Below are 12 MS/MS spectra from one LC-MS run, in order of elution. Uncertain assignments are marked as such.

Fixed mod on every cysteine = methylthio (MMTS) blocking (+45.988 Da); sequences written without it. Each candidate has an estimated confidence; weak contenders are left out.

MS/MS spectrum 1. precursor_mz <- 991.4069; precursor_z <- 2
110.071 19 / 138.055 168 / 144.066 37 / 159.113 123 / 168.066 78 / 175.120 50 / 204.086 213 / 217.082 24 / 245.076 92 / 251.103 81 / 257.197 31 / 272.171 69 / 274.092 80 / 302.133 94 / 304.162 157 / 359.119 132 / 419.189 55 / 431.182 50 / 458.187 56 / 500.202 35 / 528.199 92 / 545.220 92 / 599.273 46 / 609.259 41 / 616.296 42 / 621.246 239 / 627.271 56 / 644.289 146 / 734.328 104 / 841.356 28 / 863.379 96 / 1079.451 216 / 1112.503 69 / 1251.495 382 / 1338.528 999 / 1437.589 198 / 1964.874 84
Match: SVDENVSGDSEEISDDER (0.99)
PTMs: none
Mass error: -2.0 ppm
Peptide ends: one end was not made by the enzyme
Residues whose order the peaks leave open: S1-D3, G8-D9, S10-E11, S14-D15
Marked peaks: a2 at 159.113; y1 at 175.120; internal-SE at 217.082; internal-DE at 245.076; b3 at 302.133; y2 at 304.162; internal-DEN at 359.119; y3 at 419.189; b4 at 431.182; internal-VDEN at 458.187; b5-NH3 at 528.199; b5 at 545.220; a6 at 616.296; y5 at 621.246; b6-NH3 at 627.271; b6 at 644.289; y6 at 734.328; y7 at 863.379; y9 at 1079.451; y11 at 1251.495; y12 at 1338.528; y13 at 1437.589

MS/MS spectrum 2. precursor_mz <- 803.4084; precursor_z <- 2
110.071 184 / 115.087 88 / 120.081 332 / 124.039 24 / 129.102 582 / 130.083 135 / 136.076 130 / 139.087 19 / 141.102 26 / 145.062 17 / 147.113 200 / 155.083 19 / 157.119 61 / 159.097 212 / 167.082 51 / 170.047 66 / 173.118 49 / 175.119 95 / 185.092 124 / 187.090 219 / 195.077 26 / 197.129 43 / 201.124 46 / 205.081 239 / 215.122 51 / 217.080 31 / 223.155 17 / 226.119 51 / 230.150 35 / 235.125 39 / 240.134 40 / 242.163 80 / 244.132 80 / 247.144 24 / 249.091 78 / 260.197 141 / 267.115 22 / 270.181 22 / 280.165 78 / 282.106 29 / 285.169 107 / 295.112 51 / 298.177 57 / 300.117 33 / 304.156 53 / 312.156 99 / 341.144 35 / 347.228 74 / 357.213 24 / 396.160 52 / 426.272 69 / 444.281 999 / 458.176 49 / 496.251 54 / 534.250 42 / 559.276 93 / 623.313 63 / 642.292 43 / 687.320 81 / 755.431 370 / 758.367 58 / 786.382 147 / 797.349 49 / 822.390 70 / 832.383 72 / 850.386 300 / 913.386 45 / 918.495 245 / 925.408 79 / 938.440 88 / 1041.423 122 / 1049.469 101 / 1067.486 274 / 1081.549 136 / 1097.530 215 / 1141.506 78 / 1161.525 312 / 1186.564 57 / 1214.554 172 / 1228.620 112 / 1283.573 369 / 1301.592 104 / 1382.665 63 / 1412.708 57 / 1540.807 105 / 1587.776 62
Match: KTM(ox)FYYPVDPSIK via the M+1 peak (0.99)
PTMs: oxidation on M3
Residues whose order the peaks leave open: K1-T2, P7-D9
Marked peaks: immonium F at 120.081; y1-H2O at 129.102; immonium Y at 136.076; y1 at 147.113; b2 at 230.150; y2 at 260.197; internal-PSI-H2O at 280.165; internal-PSI at 298.177; internal-DPS at 300.117; internal-PVD at 312.156; y3 at 347.228; internal-TM(ox)F at 396.160; y4-H2O at 426.272; y4 at 444.281; internal-M(ox)FY at 458.176; b5 at 687.320; y7 at 755.431; b6-CH4SO at 786.382; a6 at 822.390; b6 at 850.386; y8 at 918.495; y9 at 1081.549; b9-CH4SO at 1097.530; b9 at 1161.525; y10 at 1228.620; y12-CH4SO at 1412.708

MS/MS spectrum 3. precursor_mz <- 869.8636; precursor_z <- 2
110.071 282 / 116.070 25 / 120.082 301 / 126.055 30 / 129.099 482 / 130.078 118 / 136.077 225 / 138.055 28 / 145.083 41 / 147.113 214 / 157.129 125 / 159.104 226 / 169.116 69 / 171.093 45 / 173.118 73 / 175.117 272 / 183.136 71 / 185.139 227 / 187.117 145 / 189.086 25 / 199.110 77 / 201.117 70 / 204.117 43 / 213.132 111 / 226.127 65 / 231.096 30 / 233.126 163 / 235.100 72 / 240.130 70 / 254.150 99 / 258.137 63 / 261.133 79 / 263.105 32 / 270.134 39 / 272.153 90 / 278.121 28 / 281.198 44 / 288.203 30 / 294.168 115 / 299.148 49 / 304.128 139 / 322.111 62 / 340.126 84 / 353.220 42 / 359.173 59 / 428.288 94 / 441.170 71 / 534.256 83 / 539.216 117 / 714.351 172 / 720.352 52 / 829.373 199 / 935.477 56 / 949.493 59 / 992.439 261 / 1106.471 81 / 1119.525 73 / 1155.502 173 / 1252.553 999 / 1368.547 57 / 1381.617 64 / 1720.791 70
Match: SHMEPYYDYEGAFK via the M+2 peak (0.99)
PTMs: none
Residues whose order the peaks leave open: S1-E4, Y9-F13
Marked peaks: immonium H at 110.071; immonium F at 120.082; immonium Y at 136.077; y1 at 147.113; y5-NH3 at 534.256; internal-PYYD at 539.216; y6 at 714.351; y7 at 829.373; y8 at 992.439; y9 at 1155.502; y10 at 1252.553

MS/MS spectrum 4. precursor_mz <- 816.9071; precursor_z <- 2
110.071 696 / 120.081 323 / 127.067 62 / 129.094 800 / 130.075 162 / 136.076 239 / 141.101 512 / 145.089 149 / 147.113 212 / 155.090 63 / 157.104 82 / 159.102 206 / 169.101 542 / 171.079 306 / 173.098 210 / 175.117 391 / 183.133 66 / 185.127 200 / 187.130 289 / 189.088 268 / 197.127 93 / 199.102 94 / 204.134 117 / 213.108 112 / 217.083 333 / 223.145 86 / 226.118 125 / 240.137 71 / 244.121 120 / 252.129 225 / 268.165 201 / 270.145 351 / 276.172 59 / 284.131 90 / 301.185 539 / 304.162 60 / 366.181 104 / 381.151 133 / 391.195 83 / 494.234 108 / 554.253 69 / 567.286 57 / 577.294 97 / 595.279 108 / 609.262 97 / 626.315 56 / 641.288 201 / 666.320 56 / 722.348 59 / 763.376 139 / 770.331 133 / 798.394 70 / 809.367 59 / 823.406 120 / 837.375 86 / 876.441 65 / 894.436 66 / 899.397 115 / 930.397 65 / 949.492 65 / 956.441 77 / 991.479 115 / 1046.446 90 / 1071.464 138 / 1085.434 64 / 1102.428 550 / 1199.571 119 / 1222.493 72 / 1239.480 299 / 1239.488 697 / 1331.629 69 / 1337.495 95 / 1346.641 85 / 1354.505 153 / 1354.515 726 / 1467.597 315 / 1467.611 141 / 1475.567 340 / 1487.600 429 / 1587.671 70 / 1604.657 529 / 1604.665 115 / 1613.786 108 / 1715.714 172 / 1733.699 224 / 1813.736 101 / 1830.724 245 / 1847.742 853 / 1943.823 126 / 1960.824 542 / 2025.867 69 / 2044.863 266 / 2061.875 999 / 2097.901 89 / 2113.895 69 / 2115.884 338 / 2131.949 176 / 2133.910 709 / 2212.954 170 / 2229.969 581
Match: ATLFKDFYETDPGK via the M+1 peak (0.75); another sequence or form (0.25)
Marked peaks: immonium F at 120.081; immonium Y at 136.076; y1 at 147.113; y2 at 204.134; b3-H2O at 268.165; y3 at 301.185; b11(2+) at 666.320; y7 at 809.367; y8 at 956.441; y9 at 1071.464; y10 at 1199.571; b11 at 1331.629; y11 at 1346.641

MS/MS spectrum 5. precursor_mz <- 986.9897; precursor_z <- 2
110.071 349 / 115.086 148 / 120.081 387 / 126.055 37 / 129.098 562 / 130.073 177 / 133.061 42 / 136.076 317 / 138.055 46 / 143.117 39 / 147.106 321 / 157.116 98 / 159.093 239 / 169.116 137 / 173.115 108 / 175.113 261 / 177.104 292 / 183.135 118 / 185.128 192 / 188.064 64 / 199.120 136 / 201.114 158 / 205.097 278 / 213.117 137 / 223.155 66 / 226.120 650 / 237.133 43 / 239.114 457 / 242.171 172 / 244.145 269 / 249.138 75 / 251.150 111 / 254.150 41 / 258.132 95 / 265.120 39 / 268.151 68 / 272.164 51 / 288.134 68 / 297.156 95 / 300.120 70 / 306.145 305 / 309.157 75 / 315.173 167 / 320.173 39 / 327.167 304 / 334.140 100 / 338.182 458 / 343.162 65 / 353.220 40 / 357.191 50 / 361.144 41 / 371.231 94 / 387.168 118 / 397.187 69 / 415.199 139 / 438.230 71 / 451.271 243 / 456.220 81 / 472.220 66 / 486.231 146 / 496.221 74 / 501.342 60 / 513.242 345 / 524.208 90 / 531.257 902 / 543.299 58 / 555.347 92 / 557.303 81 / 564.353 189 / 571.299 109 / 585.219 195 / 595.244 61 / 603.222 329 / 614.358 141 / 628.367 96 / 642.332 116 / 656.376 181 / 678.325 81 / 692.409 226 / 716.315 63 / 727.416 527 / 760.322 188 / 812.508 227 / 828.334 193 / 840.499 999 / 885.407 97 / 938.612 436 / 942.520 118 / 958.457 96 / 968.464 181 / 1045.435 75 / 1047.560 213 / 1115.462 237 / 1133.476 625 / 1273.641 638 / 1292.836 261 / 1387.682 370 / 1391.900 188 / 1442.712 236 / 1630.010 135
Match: LKEWVAIPSDSSEPQTW (0.99)
PTMs: none
Mass error: +3.6 ppm
Peptide ends: one end was not made by the enzyme
Residues whose order the peaks leave open: L1-E3, P8-E13, P14-Q15
Marked peaks: immonium W at 159.093; y1 at 205.097; y2-H2O at 288.134; internal-PSD at 300.120; y2 at 306.145; internal-PQT-H2O at 309.157; internal-PQT at 327.167; b3-H2O at 353.220; internal-WVA at 357.191; b3 at 371.231; internal-EWV-H2O at 397.187; internal-EWV at 415.199; internal-EWVA at 486.231; y4-H2O at 513.242; y4 at 531.257; b4 at 557.303; internal-PSDSSE at 603.222; b5 at 656.376; b6 at 727.416; a7 at 812.508; b7 at 840.499; y10-H2O at 1115.462; y10 at 1133.476; b13 at 1442.712

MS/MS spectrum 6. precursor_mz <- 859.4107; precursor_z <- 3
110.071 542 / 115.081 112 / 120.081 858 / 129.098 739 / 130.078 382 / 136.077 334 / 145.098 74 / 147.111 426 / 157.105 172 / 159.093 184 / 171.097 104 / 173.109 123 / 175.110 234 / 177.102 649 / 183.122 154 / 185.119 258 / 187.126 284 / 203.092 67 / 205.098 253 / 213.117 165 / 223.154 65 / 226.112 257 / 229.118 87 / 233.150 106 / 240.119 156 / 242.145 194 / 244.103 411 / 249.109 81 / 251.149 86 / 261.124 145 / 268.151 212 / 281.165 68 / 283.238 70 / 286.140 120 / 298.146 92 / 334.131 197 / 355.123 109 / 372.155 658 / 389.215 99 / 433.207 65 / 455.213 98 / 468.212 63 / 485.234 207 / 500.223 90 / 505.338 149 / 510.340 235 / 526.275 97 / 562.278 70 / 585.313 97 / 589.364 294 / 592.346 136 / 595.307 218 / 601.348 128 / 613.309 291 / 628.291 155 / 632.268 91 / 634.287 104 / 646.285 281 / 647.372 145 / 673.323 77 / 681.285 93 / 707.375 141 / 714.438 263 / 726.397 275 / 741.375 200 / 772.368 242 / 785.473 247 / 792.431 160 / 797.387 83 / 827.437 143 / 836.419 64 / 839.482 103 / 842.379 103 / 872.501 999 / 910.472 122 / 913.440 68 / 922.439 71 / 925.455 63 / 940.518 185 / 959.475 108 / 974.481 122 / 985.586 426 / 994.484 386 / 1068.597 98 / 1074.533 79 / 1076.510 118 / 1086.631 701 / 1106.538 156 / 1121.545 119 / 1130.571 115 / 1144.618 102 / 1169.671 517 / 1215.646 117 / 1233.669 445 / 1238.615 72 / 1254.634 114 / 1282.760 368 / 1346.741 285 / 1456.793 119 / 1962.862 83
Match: RMPQDLPSSLEMLYADHNEISK via the M+2 peak (0.35); RMPQDLPSALEM(ox)LYADHNEISK via the M+2 peak (0.20); another sequence or form (0.45)
The fragments do not clearly separate these candidates.
Marked peaks (best match): immonium H at 110.071; immonium Y at 136.077; y1 at 147.111; y10(2+) at 595.307; b5 at 628.291; b6 at 741.375; y8 at 913.440; b8 at 925.455; b9-H2O at 994.484; y9 at 1076.510; b11 at 1254.634

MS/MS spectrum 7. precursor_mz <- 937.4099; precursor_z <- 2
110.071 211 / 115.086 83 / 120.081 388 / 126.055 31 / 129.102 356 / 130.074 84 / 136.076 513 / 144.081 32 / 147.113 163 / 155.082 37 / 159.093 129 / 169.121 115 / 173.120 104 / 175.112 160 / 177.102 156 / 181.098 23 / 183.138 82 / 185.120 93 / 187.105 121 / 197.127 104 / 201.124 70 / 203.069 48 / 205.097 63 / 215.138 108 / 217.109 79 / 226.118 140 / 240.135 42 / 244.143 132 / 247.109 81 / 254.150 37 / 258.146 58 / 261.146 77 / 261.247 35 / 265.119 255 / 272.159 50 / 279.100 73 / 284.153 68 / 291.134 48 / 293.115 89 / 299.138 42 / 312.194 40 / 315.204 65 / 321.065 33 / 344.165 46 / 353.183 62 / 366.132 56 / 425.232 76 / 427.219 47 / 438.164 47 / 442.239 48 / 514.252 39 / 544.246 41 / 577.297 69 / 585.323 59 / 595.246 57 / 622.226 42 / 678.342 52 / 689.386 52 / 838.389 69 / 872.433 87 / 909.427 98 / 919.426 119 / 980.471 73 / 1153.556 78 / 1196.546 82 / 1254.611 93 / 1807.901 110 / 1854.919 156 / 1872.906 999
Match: VMAENYDAAACLSSSPAK (0.70); another sequence or form (0.30)
Marked peaks: y1-H2O at 129.102; immonium Y at 136.076; y1 at 147.113; y2-NH3 at 201.124; y3 at 315.204; y7 at 689.386; y8 at 838.389; y9 at 909.427; y10 at 980.471

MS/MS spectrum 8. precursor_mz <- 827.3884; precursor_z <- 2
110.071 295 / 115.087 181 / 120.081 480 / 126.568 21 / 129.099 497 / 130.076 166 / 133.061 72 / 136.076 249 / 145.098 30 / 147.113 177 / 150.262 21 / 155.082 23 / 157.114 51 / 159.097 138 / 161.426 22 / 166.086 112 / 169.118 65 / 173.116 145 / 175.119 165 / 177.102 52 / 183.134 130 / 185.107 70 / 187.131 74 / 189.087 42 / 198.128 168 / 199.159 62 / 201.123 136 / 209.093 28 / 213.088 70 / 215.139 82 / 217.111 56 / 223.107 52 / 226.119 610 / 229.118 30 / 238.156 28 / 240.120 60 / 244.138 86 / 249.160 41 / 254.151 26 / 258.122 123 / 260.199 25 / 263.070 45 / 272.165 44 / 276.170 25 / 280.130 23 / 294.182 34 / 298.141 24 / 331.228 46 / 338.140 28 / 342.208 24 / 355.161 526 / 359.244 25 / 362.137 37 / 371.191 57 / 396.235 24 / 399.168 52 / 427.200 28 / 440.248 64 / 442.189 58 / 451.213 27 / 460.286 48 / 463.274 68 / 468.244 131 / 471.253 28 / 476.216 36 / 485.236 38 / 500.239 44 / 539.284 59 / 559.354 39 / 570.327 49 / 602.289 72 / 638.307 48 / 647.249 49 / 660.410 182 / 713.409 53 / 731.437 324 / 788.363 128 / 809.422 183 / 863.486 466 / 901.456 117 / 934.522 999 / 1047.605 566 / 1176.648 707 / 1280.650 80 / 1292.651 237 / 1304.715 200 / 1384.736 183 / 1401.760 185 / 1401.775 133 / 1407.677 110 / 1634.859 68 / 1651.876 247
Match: VM(ox)DPFFLWTGPDGR (0.35); another sequence or form (0.65)
Marked peaks: immonium F at 120.081; y1 at 175.119; b3-CH4SO at 298.141; b3 at 362.137; y4-NH3 at 427.200; y6 at 602.289; y11-NH3(2+) at 638.307; y7 at 788.363; y8 at 901.456; y11 at 1292.651; y12 at 1407.677

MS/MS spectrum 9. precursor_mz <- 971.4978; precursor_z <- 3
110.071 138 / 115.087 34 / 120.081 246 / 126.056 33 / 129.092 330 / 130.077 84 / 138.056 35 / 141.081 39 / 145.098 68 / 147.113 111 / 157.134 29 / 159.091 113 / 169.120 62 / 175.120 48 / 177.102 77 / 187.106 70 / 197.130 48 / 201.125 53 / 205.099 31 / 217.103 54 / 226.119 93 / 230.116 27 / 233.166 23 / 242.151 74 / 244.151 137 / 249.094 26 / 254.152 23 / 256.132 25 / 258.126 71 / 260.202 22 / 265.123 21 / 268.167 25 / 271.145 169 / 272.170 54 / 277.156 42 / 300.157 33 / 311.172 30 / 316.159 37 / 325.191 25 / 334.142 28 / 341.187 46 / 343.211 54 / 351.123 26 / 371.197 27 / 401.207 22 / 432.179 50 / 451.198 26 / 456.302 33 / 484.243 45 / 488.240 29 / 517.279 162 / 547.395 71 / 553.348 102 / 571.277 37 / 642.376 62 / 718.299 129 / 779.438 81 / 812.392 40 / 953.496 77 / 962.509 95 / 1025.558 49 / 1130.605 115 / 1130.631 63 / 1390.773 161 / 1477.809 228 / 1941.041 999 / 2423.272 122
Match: TALDSPTGIDFSEVSPNSLTVHWLAPR via the M+2 peak (0.90)
PTMs: none
Residues whose order the peaks leave open: T1-D4, P6-V14, P16-V21
Marked peaks: immonium H at 110.071; immonium F at 120.081; a2 at 145.098; immonium W at 159.091; y1 at 175.120; internal-PTG at 256.132; b3-H2O at 268.167; y2 at 272.170; internal-ALD at 300.157; y3 at 343.211; b4 at 401.207; y4 at 456.302; internal-PTGID at 484.243; b5 at 488.240; y5 at 642.376; y6 at 779.438; y8-NH3 at 962.509; y12 at 1390.773; y13 at 1477.809; y22 at 2423.272

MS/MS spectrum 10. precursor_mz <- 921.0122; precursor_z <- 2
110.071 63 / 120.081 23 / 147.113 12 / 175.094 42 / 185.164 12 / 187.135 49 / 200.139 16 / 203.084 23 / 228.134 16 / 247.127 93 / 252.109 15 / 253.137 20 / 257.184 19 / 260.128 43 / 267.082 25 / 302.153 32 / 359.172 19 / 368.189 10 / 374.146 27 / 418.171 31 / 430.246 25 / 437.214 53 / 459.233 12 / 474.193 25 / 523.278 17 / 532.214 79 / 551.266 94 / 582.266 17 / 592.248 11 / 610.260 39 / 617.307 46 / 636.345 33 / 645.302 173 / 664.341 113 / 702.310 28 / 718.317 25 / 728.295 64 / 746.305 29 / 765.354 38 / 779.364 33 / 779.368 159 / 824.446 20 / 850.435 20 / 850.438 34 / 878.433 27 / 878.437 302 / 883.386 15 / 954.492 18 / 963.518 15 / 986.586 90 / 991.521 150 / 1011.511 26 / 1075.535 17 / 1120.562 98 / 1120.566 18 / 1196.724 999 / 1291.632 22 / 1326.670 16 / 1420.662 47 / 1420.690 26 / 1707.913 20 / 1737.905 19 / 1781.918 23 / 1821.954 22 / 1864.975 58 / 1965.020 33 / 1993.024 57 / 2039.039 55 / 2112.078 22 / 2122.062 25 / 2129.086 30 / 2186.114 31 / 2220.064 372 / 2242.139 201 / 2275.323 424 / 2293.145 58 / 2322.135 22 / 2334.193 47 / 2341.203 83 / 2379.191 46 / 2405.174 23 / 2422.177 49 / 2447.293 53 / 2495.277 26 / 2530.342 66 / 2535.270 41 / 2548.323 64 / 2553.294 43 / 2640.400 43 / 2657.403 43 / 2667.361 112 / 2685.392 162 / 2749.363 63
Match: unknown

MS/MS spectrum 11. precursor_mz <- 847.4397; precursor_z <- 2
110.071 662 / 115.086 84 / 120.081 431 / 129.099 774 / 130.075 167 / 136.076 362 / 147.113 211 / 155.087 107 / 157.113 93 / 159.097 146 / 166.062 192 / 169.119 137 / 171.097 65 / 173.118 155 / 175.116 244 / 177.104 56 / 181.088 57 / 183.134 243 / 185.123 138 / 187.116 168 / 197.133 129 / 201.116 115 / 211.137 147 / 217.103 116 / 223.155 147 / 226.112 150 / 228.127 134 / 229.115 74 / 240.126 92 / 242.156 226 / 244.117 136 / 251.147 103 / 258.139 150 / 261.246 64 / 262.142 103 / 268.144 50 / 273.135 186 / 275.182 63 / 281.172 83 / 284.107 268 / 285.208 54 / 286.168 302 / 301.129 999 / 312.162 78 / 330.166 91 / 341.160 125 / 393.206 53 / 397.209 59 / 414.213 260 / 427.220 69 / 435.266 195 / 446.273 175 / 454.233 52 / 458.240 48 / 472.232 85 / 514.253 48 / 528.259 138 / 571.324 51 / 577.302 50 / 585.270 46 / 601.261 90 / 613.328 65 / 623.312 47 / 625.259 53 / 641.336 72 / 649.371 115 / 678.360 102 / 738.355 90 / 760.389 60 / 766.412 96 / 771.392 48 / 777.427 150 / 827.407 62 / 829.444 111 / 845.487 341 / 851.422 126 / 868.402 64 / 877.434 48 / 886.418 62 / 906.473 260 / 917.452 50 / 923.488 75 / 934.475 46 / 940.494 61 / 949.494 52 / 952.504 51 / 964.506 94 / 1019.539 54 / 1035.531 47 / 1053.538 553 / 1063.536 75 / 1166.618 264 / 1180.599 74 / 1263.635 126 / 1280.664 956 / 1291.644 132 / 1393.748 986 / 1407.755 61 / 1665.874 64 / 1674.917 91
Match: YHINLFEVQDFLR (0.99)
PTMs: none
Mass error: +1.4 ppm
Peptide ends: one end was not made by the enzyme
Residues whose order the peaks leave open: Y1-H2, Q9-D10, F11-L12
Marked peaks: immonium H at 110.071; immonium F at 120.081; immonium Y at 136.076; y1 at 175.116; a2 at 273.135; b2 at 301.129; b3 at 414.213; y3 at 435.266; b4 at 528.259; b5 at 641.336; y5 at 678.360; b12(2+) at 760.389; b6-NH3 at 771.392; y6 at 777.427; y7 at 906.473; b7 at 917.452; y8-H2O at 1035.531; y8 at 1053.538; y9 at 1166.618; y10-NH3 at 1263.635; y10 at 1280.664; y11 at 1393.748

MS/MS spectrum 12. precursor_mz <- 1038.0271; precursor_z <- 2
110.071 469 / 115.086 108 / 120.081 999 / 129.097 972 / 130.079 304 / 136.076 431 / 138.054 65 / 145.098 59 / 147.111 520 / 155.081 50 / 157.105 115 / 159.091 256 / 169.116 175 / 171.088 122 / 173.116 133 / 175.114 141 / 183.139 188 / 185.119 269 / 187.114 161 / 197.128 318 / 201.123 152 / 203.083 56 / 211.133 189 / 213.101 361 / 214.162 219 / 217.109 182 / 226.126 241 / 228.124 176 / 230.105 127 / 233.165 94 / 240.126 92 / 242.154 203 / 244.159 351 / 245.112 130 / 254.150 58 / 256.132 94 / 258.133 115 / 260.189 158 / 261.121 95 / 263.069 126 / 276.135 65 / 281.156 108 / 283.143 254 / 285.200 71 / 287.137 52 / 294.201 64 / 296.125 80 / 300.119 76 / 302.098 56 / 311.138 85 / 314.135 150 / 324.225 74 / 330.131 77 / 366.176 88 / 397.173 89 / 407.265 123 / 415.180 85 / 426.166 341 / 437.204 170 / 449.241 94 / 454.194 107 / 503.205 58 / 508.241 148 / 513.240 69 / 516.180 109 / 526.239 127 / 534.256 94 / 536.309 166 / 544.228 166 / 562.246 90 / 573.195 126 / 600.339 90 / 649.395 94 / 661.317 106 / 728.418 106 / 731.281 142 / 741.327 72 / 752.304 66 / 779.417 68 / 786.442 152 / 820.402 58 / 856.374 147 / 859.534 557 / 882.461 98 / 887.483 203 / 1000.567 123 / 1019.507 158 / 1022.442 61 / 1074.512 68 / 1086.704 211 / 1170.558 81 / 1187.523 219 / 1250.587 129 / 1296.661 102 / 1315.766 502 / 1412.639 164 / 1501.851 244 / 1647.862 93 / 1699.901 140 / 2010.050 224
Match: FYDM(ox)WGGDVKPLIEFLK via the M+1 peak (0.99)
PTMs: oxidation on M4
Residues whose order the peaks leave open: F1-Y2, G6-D8, V9-K10, P11-L12, F15-L16
Marked peaks: immonium F at 120.081; immonium Y at 136.076; y1 at 147.111; immonium W at 159.091; a2 at 283.143; b2 at 311.138; y3 at 407.265; b3 at 426.166; y4 at 536.309; b4 at 573.195; internal-PLIEF at 600.339; y5 at 649.395; b6-CH4SO at 752.304; y7 at 859.534; y15(2+) at 882.461; y9 at 1086.704; y12 at 1315.766; y13 at 1501.851; y15-CH4SO at 1699.901

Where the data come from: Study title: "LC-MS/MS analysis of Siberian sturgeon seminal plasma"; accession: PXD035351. Sample organism: Acipenser baerii. Recorded for this sample: material: seminal plasma; treatment: LH-RH injection. Cleaved with trypsin. The peptides were measured on Orbitrap Exploris 480.